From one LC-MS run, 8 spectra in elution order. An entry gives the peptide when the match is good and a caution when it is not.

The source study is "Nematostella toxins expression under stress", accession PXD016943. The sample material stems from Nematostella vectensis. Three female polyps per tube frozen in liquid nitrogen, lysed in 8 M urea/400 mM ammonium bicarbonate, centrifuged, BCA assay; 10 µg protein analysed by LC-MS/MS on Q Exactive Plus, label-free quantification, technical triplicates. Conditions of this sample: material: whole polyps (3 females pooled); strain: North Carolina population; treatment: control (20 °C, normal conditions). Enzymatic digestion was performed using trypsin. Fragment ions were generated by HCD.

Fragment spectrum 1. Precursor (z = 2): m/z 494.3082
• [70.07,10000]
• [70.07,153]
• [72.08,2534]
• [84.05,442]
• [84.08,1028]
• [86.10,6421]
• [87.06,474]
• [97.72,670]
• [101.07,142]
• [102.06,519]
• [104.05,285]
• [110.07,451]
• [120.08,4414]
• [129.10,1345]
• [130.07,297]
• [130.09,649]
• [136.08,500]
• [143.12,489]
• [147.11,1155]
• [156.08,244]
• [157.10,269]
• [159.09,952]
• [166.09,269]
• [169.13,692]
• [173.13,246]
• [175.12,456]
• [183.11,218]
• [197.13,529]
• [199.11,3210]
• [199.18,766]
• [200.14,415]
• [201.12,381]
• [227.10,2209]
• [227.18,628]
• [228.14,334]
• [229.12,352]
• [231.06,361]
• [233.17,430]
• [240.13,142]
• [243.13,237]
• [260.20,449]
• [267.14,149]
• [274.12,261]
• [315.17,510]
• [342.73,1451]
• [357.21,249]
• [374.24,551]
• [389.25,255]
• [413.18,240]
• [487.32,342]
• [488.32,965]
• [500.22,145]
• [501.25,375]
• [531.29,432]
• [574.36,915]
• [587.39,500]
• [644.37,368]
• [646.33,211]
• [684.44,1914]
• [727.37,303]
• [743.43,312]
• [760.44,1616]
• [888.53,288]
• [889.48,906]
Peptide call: VGFPVVTIR
Estimated probability: 90%
Explained intensity: 56%
Bond coverage: 7 of 8
Taxon: Nematostella vectensis
Fragment matches:
• [70.07,10000] <imm. P>
• [70.07,153] <?>
• [72.08,2534] <imm. V>
• [84.05,442] <?>
• [84.08,1028] <?>
• [86.10,6421] <imm. L/I>
• [87.06,474] <?>
• [97.72,670] <?>
• [101.07,142] <?>
• [102.06,519] <?>
• [104.05,285] <?>
• [110.07,451] <?>
• [120.08,4414] <imm. F>
• [129.10,1345] <a2>
• [130.07,297] <?>
• [130.09,649] <?>
• [136.08,500] <?>
• [143.12,489] <?>
• [147.11,1155] <?>
• [156.08,244] <?>
• [157.10,269] <b2>
• [159.09,952] <?>
• [166.09,269] <?>
• [169.13,692] <internal-PV-CO>
• [173.13,246] <internal-VT-CO>
• [175.12,456] <y1>
• [183.11,218] <internal-VT-H2O>
• [197.13,529] <internal-PV>
• [199.11,3210] <?>
• [199.18,766] <?>
• [200.14,415] <?>
• [201.12,381] <internal-VT>
• [227.10,2209] <?>
• [227.18,628] <?>
• [228.14,334] <?>
• [229.12,352] <?>
• [231.06,361] <?>
• [233.17,430] <?>
• [240.13,142] <?>
• [243.13,237] <?>
• [260.20,449] <?>
• [267.14,149] <?>
• [274.12,261] <?>
• [315.17,510] <?>
• [342.73,1451] <y6(2+)>
• [357.21,249] <?>
• [374.24,551] <?>
• [389.25,255] <y3>
• [413.18,240] <?>
• [487.32,342] <?>
• [488.32,965] <y4>
• [500.22,145] <?>
• [501.25,375] <?>
• [531.29,432] <?>
• [574.36,915] <?>
• [587.39,500] <y5>
• [644.37,368] <?>
• [646.33,211] <?>
• [684.44,1914] <y6>
• [727.37,303] <?>
• [743.43,312] <?>
• [760.44,1616] <?>
• [888.53,288] <y8>
• [889.48,906] <?>

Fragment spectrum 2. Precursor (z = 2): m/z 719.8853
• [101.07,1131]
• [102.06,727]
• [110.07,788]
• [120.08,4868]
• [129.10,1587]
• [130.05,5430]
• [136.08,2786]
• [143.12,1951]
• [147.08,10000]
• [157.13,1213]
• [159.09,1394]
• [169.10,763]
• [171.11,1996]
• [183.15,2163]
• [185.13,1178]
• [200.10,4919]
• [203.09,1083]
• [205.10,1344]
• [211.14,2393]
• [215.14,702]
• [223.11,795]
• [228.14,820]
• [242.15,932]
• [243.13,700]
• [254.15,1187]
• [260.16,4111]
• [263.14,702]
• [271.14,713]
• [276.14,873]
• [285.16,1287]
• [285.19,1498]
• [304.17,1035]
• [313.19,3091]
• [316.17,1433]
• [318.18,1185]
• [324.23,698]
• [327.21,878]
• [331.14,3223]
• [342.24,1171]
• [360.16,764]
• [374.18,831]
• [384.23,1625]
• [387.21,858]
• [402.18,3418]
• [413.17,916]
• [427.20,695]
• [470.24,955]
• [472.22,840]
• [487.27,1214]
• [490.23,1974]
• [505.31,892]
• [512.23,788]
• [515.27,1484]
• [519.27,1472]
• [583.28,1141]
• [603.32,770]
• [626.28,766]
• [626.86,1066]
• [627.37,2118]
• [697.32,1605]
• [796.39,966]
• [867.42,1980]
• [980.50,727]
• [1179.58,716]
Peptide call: AVNPDEAVAIGAAIQ
Estimated probability: 99%
Explained intensity: 44%
Bond coverage: 8 of 14
Taxon: Nematostella vectensis
Fragment matches:
• [101.07,1131] <imm. Q>
• [102.06,727] <imm. E>
• [110.07,788] <?>
• [120.08,4868] <?>
• [129.10,1587] <?>
• [130.05,5430] <y1-NH3>
• [136.08,2786] <?>
• [143.12,1951] <a2>
• [147.08,10000] <y1>
• [157.13,1213] <?>
• [159.09,1394] <?>
• [169.10,763] <?>
• [171.11,1996] <b2>
• [183.15,2163] <?>
• [185.13,1178] <?>
• [200.10,4919] <internal-GAA>
• [203.09,1083] <?>
• [205.10,1344] <?>
• [211.14,2393] <?>
• [215.14,702] <?>
• [223.11,795] <?>
• [228.14,820] <?>
• [242.15,932] <y2-H2O>
• [243.13,700] <y2-NH3>
• [254.15,1187] <?>
• [260.16,4111] <y2>
• [263.14,702] <?>
• [271.14,713] <?>
• [276.14,873] <?>
• [285.16,1287] <b3>
• [285.19,1498] <?>
• [304.17,1035] <?>
• [313.19,3091] <y3-H2O>
• [316.17,1433] <?>
• [318.18,1185] <?>
• [324.23,698] <?>
• [327.21,878] <?>
• [331.14,3223] <?>
• [342.24,1171] <?>
• [360.16,764] <?>
• [374.18,831] <?>
• [384.23,1625] <y4-H2O>
• [387.21,858] <?>
• [402.18,3418] <?>
• [413.17,916] <internal-PDEA>
• [427.20,695] <?>
• [470.24,955] <?>
• [472.22,840] <?>
• [487.27,1214] <?>
• [490.23,1974] <?>
• [505.31,892] <?>
• [512.23,788] <internal-PDEAV>
• [515.27,1484] <?>
• [519.27,1472] <?>
• [583.28,1141] <internal-PDEAVA>
• [603.32,770] <?>
• [626.28,766] <b6>
• [626.86,1066] <?>
• [627.37,2118] <?>
• [697.32,1605] <b7>
• [796.39,966] <b8>
• [867.42,1980] <b9>
• [980.50,727] <?>
• [1179.58,716] <?>

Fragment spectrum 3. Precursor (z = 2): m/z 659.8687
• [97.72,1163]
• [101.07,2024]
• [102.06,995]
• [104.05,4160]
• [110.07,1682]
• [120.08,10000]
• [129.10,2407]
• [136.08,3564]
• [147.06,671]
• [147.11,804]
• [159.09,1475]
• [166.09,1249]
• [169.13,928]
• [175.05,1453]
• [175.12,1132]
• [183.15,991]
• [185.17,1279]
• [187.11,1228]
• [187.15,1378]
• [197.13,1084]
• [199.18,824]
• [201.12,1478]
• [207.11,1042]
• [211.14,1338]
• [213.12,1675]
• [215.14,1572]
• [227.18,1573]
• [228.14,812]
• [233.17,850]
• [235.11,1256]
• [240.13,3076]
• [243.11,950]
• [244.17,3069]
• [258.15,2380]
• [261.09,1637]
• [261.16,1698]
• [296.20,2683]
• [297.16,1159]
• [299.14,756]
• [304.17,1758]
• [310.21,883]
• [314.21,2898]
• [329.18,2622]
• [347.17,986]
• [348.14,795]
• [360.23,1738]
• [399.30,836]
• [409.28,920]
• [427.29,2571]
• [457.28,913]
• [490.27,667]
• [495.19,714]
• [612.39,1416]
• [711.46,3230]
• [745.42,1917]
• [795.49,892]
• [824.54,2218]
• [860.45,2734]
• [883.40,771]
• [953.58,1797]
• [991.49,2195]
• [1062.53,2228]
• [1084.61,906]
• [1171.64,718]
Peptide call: FSMEIVNRPLL
Estimated probability: 95%
Explained intensity: 27%
Bond coverage: 6 of 10
Taxon: Nematostella vectensis
Fragment matches:
• [97.72,1163] <?>
• [101.07,2024] <?>
• [102.06,995] <imm. E>
• [104.05,4160] <imm. M>
• [110.07,1682] <?>
• [120.08,10000] <imm. F>
• [129.10,2407] <?>
• [136.08,3564] <?>
• [147.06,671] <?>
• [147.11,804] <?>
• [159.09,1475] <?>
• [166.09,1249] <?>
• [169.13,928] <?>
• [175.05,1453] <?>
• [175.12,1132] <?>
• [183.15,991] <?>
• [185.17,1279] <?>
• [187.11,1228] <?>
• [187.15,1378] <?>
• [197.13,1084] <?>
• [199.18,824] <?>
• [201.12,1478] <?>
• [207.11,1042] <a2>
• [211.14,1338] <?>
• [213.12,1675] <?>
• [215.14,1572] <?>
• [227.18,1573] <y2-H2O>
• [228.14,812] <?>
• [233.17,850] <?>
• [235.11,1256] <b2>
• [240.13,3076] <?>
• [243.11,950] <?>
• [244.17,3069] <?>
• [258.15,2380] <?>
• [261.09,1637] <?>
• [261.16,1698] <?>
• [296.20,2683] <?>
• [297.16,1159] <?>
• [299.14,756] <?>
• [304.17,1758] <?>
• [310.21,883] <?>
• [314.21,2898] <?>
• [329.18,2622] <?>
• [347.17,986] <?>
• [348.14,795] <b3-H2O>
• [360.23,1738] <?>
• [399.30,836] <?>
• [409.28,920] <?>
• [427.29,2571] <?>
• [457.28,913] <?>
• [490.27,667] <?>
• [495.19,714] <b4>
• [612.39,1416] <y5>
• [711.46,3230] <y6>
• [745.42,1917] <?>
• [795.49,892] <?>
• [824.54,2218] <y7>
• [860.45,2734] <?>
• [883.40,771] <?>
• [953.58,1797] <y8>
• [991.49,2195] <?>
• [1062.53,2228] <?>
• [1084.61,906] <?>
• [1171.64,718] <y10>

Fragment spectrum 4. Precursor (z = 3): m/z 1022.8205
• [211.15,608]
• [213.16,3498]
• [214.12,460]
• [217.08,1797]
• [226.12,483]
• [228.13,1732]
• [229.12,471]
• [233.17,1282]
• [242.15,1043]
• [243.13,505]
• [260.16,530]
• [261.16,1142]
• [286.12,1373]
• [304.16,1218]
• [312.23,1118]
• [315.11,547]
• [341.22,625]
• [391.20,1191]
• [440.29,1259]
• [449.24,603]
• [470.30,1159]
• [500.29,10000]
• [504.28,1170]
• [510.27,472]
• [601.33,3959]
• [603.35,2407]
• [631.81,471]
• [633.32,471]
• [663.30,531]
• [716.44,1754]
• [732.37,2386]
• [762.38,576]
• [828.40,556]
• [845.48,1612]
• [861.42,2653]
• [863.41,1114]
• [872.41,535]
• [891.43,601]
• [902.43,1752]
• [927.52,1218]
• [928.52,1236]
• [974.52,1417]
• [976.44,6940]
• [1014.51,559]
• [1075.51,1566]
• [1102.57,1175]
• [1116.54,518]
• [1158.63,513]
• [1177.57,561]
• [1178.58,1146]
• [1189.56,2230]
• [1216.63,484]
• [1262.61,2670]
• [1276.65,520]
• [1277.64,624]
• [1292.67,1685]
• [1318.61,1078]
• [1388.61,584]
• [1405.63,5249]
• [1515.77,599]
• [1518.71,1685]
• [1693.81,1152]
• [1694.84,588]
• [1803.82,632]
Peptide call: VIVQYLEEQC[Carbamidomethyl]PGMISENVDEMTPVER via the M+1 peak
Estimated probability: 99%
Explained intensity: 74%
Bond coverage: 20 of 25
Taxon: Nematostella vectensis
Fragment matches:
• [211.15,608] <?>
• [213.16,3498] <b2>
• [214.12,460] <internal-NV>
• [217.08,1797] <internal-SE>
• [226.12,483] <?>
• [228.13,1732] <internal-VQ>
• [229.12,471] <internal-VE>
• [233.17,1282] <?>
• [242.15,1043] <?>
• [243.13,505] <internal-LE>
• [260.16,530] <?>
• [261.16,1142] <?>
• [286.12,1373] <internal-PGM>
• [304.16,1218] <y2>
• [312.23,1118] <b3>
• [315.11,547] <internal-C[Carbamidomethyl]PG>
• [341.22,625] <internal-IVQ>
• [391.20,1191] <internal-VQY>
• [440.29,1259] <b4>
• [449.24,603] <?>
• [470.30,1159] <?>
• [500.29,10000] <y4>
• [504.28,1170] <internal-IVQY>
• [510.27,472] <?>
• [601.33,3959] <y5>
• [603.35,2407] <b5>
• [631.81,471] <?>
• [633.32,471] <?>
• [663.30,531] <?>
• [716.44,1754] <b6>
• [732.37,2386] <y6>
• [762.38,576] <?>
• [828.40,556] <?>
• [845.48,1612] <b7>
• [861.42,2653] <y7>
• [863.41,1114] <?>
• [872.41,535] <?>
• [891.43,601] <?>
• [902.43,1752] <y16(2+)>
• [927.52,1218] <?>
• [928.52,1236] <?>
• [974.52,1417] <b8>
• [976.44,6940] <y8>
• [1014.51,559] <?>
• [1075.51,1566] <y9>
• [1102.57,1175] <b9>
• [1116.54,518] <?>
• [1158.63,513] <?>
• [1177.57,561] <?>
• [1178.58,1146] <?>
• [1189.56,2230] <y10>
• [1216.63,484] <?>
• [1262.61,2670] <b10>
• [1276.65,520] <?>
• [1277.64,624] <?>
• [1292.67,1685] <?>
• [1318.61,1078] <y11>
• [1388.61,584] <y12-NH3>
• [1405.63,5249] <y12>
• [1515.77,599] <?>
• [1518.71,1685] <y13>
• [1693.81,1152] <?>
• [1694.84,588] <?>
• [1803.82,632] <y16>

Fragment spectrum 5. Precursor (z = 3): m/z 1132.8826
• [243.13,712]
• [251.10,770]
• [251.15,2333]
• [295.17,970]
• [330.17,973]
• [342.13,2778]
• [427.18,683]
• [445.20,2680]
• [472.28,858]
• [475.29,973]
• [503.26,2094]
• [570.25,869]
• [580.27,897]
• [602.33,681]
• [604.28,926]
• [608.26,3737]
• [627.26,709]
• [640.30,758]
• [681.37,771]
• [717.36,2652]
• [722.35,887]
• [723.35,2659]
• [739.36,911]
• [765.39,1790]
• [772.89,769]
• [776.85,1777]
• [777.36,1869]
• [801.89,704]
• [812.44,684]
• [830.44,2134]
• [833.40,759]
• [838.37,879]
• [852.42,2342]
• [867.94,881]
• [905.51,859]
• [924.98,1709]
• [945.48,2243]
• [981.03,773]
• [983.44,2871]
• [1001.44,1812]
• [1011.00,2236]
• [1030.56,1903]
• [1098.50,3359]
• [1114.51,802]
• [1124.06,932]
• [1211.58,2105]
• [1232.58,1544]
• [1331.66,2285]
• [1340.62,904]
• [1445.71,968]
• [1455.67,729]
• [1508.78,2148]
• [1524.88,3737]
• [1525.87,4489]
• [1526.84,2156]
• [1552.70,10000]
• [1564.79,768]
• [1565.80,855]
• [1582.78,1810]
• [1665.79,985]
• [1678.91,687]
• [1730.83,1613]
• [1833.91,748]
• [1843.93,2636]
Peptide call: TLNEVQDRFEVNVGELPDEIDMSYVEQAR via the M+1 peak
Estimated probability: 99%
Explained intensity: 42%
Bond coverage: 13 of 28
Taxon: Nematostella vectensis
Fragment matches:
• [243.13,712] <?>
• [251.10,770] <?>
• [251.15,2333] <?>
• [295.17,970] <?>
• [330.17,973] <?>
• [342.13,2778] <internal-PDE>
• [427.18,683] <?>
• [445.20,2680] <?>
• [472.28,858] <?>
• [475.29,973] <?>
• [503.26,2094] <y4>
• [570.25,869] <internal-PDEID>
• [580.27,897] <?>
• [602.33,681] <y5>
• [604.28,926] <?>
• [608.26,3737] <?>
• [627.26,709] <?>
• [640.30,758] <?>
• [681.37,771] <?>
• [717.36,2652] <?>
• [722.35,887] <?>
• [723.35,2659] <b12(2+)>
• [739.36,911] <?>
• [765.39,1790] <y6>
• [772.89,769] <b13(2+)>
• [776.85,1777] <y13(2+)>
• [777.36,1869] <y13(2+) iso1>
• [801.89,704] <?>
• [812.44,684] <?>
• [830.44,2134] <?>
• [833.40,759] <y14(2+)>
• [838.37,879] <?>
• [852.42,2342] <y7>
• [867.94,881] <?>
• [905.51,859] <?>
• [924.98,1709] <?>
• [945.48,2243] <?>
• [981.03,773] <?>
• [983.44,2871] <?>
• [1001.44,1812] <?>
• [1011.00,2236] <?>
• [1030.56,1903] <?>
• [1098.50,3359] <y9>
• [1114.51,802] <?>
• [1124.06,932] <?>
• [1211.58,2105] <y10>
• [1232.58,1544] <b10>
• [1331.66,2285] <b11>
• [1340.62,904] <y11>
• [1445.71,968] <b12>
• [1455.67,729] <?>
• [1508.78,2148] <?>
• [1524.88,3737] <?>
• [1525.87,4489] <?>
• [1526.84,2156] <?>
• [1552.70,10000] <y13>
• [1564.79,768] <?>
• [1565.80,855] <?>
• [1582.78,1810] <?>
• [1665.79,985] <y14>
• [1678.91,687] <?>
• [1730.83,1613] <b15>
• [1833.91,748] <?>
• [1843.93,2636] <b16>

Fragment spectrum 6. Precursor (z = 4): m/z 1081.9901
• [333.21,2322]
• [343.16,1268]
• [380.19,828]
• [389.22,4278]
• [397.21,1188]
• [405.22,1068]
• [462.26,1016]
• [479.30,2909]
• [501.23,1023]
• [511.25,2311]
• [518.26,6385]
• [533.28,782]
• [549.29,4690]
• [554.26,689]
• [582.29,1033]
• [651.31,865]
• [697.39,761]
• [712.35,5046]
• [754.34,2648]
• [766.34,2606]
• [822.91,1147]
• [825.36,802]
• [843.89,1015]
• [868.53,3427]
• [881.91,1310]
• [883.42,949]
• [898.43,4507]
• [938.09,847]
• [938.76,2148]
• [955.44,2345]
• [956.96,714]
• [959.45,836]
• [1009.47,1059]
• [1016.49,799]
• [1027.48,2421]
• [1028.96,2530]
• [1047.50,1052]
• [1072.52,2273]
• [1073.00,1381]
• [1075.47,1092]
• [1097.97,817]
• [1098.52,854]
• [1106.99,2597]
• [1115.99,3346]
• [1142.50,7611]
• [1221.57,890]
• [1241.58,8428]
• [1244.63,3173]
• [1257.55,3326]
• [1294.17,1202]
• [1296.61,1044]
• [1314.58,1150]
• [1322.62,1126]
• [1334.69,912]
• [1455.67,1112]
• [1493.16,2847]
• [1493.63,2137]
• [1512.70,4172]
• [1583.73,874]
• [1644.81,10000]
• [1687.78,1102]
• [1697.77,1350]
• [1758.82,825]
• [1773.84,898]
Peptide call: LEHSSPDSRPDQGENLFM[Oxidation]SSPGEINAGDVVDEWYSEVSK via the M+1 peak
Estimated probability: 55%
Lower-ranked matches: LEHSSPDSRPDQGENLFM[Oxidation]SSPGEIN[Deamidated]AGDVVDEWYSEVSK 40%
The 1 Da shift has two readings: isotope or deamidation.
Taxon: Nematostella vectensis
Fragment matches under the best match:
• [333.21,2322] <y3>
• [343.16,1268] <internal-AGDV>
• [380.19,828] <b3>
• [389.22,4278] <?>
• [397.21,1188] <internal-PGEI>
• [405.22,1068] <?>
• [462.26,1016] <y4>
• [479.30,2909] <?>
• [501.23,1023] <?>
• [511.25,2311] <internal-PGEIN>
• [518.26,6385] <?>
• [533.28,782] <?>
• [549.29,4690] <y5>
• [554.26,689] <b5>
• [582.29,1033] <internal-PGEINA>
• [651.31,865] <b6>
• [697.39,761] <?>
• [712.35,5046] <y6>
• [754.34,2648] <?>
• [766.34,2606] <b7>
• [822.91,1147] <?>
• [825.36,802] <b15(2+)>
• [843.89,1015] <?>
• [868.53,3427] <?>
• [881.91,1310] <b16(2+)>
• [883.42,949] <?>
• [898.43,4507] <y7>
• [938.09,847] <b26(3+)>
• [938.76,2148] <?>
• [955.44,2345] <b17(2+)>
• [956.96,714] <?>
• [959.45,836] <?>
• [1009.47,1059] <b9>
• [1016.49,799] <?>
• [1027.48,2421] <y8>
• [1028.96,2530] <b18(2+)>
• [1047.50,1052] <y19(2+)>
• [1072.52,2273] <?>
• [1073.00,1381] <?>
• [1075.47,1092] <?>
• [1097.97,817] <?>
• [1098.52,854] <?>
• [1106.99,2597] <b20-H2O(2+)>
• [1115.99,3346] <b20(2+)>
• [1142.50,7611] <y9>
• [1221.57,890] <b11>
• [1241.58,8428] <y10>
• [1244.63,3173] <?>
• [1257.55,3326] <b23(2+)>
• [1294.17,1202] <?>
• [1296.61,1044] <?>
• [1314.58,1150] <?>
• [1322.62,1126] <y11-H2O>
• [1334.69,912] <?>
• [1455.67,1112] <y12>
• [1493.16,2847] <?>
• [1493.63,2137] <?>
• [1512.70,4172] <y13>
• [1583.73,874] <y14>
• [1644.81,10000] <?>
• [1687.78,1102] <?>
• [1697.77,1350] <y15>
• [1758.82,825] <?>
• [1773.84,898] <?>

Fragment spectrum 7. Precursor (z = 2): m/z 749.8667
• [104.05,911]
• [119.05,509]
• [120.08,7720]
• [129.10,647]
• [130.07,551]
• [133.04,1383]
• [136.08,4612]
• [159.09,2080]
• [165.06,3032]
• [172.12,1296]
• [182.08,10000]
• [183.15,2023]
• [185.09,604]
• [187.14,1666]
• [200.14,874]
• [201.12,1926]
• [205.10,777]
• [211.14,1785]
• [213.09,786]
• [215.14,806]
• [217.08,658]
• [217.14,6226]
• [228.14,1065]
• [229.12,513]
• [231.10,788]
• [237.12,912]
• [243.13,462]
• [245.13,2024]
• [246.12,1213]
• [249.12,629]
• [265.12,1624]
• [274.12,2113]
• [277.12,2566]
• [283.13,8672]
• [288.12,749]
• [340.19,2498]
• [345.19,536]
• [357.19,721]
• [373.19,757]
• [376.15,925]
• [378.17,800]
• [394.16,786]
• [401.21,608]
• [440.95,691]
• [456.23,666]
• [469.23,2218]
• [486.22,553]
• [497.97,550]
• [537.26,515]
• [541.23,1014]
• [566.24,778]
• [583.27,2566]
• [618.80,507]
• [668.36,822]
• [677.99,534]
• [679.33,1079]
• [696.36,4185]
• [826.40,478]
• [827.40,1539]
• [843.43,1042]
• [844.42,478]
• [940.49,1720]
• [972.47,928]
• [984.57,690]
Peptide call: MLPLEENIFETY
Estimated probability: 85%
Lower-ranked matches: none of these 15%
Explained intensity: 68%
Bond coverage: 5 of 11
Taxon: Nematostella vectensis
Fragment matches:
• [104.05,911] <imm. M>
• [119.05,509] <?>
• [120.08,7720] <imm. F>
• [129.10,647] <?>
• [130.07,551] <?>
• [133.04,1383] <?>
• [136.08,4612] <imm. Y>
• [159.09,2080] <?>
• [165.06,3032] <?>
• [172.12,1296] <?>
• [182.08,10000] <y1>
• [183.15,2023] <internal-LP-CO>
• [185.09,604] <?>
• [187.14,1666] <?>
• [200.14,874] <internal-NI-CO>
• [201.12,1926] <?>
• [205.10,777] <?>
• [211.14,1785] <internal-LP>
• [213.09,786] <internal-ET-H2O>
• [215.14,806] <internal-LE-CO>
• [217.08,658] <?>
• [217.14,6226] <a2>
• [228.14,1065] <internal-NI>
• [229.12,513] <?>
• [231.10,788] <internal-ET>
• [237.12,912] <?>
• [243.13,462] <internal-LE>
• [245.13,2024] <b2>
• [246.12,1213] <?>
• [249.12,629] <internal-FE-CO>
• [265.12,1624] <y2-H2O>
• [274.12,2113] <?>
• [277.12,2566] <internal-FE>
• [283.13,8672] <y2>
• [288.12,749] <?>
• [340.19,2498] <internal-PLE>
• [345.19,536] <?>
• [357.19,721] <?>
• [373.19,757] <?>
• [376.15,925] <?>
• [378.17,800] <internal-FET>
• [394.16,786] <y3-H2O>
• [401.21,608] <?>
• [440.95,691] <?>
• [456.23,666] <?>
• [469.23,2218] <internal-PLEE>
• [486.22,553] <internal-LEEN>
• [497.97,550] <?>
• [537.26,515] <?>
• [541.23,1014] <y4-H2O>
• [566.24,778] <?>
• [583.27,2566] <internal-PLEEN>
• [618.80,507] <?>
• [668.36,822] <?>
• [677.99,534] <?>
• [679.33,1079] <?>
• [696.36,4185] <internal-PLEENI>
• [826.40,478] <?>
• [827.40,1539] <b7>
• [843.43,1042] <?>
• [844.42,478] <?>
• [940.49,1720] <b8>
• [972.47,928] <?>
• [984.57,690] <?>

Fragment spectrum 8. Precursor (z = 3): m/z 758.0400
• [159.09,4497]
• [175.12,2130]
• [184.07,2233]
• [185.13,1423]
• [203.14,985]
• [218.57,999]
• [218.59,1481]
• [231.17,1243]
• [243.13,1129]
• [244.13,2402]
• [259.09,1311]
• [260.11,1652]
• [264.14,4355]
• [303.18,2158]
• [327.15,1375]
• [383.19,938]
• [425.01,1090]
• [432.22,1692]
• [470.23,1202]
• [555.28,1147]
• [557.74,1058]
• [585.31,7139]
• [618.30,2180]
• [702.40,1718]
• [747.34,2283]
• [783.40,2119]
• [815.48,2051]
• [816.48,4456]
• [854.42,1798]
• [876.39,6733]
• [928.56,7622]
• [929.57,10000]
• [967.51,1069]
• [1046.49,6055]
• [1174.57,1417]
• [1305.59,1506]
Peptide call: LASPDAVEAIMQGIEEWEQR
Estimated probability: 99%
Explained intensity: 44%
Bond coverage: 12 of 19
Taxon: Nematostella vectensis
Fragment matches:
• [159.09,4497] <imm. W>
• [175.12,2130] <y1>
• [184.07,2233] <?>
• [185.13,1423] <b2>
• [203.14,985] <?>
• [218.57,999] <?>
• [218.59,1481] <?>
• [231.17,1243] <?>
• [243.13,1129] <internal-IE>
• [244.13,2402] <?>
• [259.09,1311] <internal-EE>
• [260.11,1652] <internal-MQ>
• [264.14,4355] <?>
• [303.18,2158] <y2>
• [327.15,1375] <?>
• [383.19,938] <internal-PDAV>
• [425.01,1090] <?>
• [432.22,1692] <y3>
• [470.23,1202] <?>
• [555.28,1147] <b6>
• [557.74,1058] <?>
• [585.31,7139] <?>
• [618.30,2180] <y4>
• [702.40,1718] <?>
• [747.34,2283] <y5>
• [783.40,2119] <b8>
• [815.48,2051] <?>
• [816.48,4456] <?>
• [854.42,1798] <?>
• [876.39,6733] <y6>
• [928.56,7622] <?>
• [929.57,10000] <?>
• [967.51,1069] <b10>
• [1046.49,6055] <y8>
• [1174.57,1417] <y9>
• [1305.59,1506] <y10>